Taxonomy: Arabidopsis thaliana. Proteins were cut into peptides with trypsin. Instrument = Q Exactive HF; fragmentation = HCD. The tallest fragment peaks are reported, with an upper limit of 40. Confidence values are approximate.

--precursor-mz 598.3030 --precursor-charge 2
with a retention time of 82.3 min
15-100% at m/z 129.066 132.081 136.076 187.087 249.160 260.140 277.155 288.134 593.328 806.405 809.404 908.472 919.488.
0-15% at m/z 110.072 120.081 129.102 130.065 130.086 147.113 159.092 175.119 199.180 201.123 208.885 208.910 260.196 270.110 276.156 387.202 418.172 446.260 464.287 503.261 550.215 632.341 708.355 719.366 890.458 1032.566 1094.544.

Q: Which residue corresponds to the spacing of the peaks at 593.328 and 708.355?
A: Taking the difference yields 115.027, in agreement with aspartate (D), residue mass 115.027.

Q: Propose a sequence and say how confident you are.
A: TWVTDEGFLK
ID confidence: 99%

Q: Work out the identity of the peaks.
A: 120.081: imm. F, 129.102: y(1)-H2O, 130.086: y(1)-NH3, 147.113: y(1), 159.092: imm. W, 201.123: int(VT), 260.140: a(2), 260.196: y(2), 288.134: b(2), 387.202: b(3), 464.287: y(4), 593.328: y(5), 708.355: y(6), 809.404: y(7), 890.458: y(8)-H2O, 908.472: y(8), 1094.544: y(9)
Probable second peptide in the scan: YLISSWGIEK (2+), giving 276.156: y(2), 277.155: b(2), 446.260: y(4), 632.341: y(5), 719.366: y(6), 806.405: y(7), 919.488: y(8), 1032.566: y(9)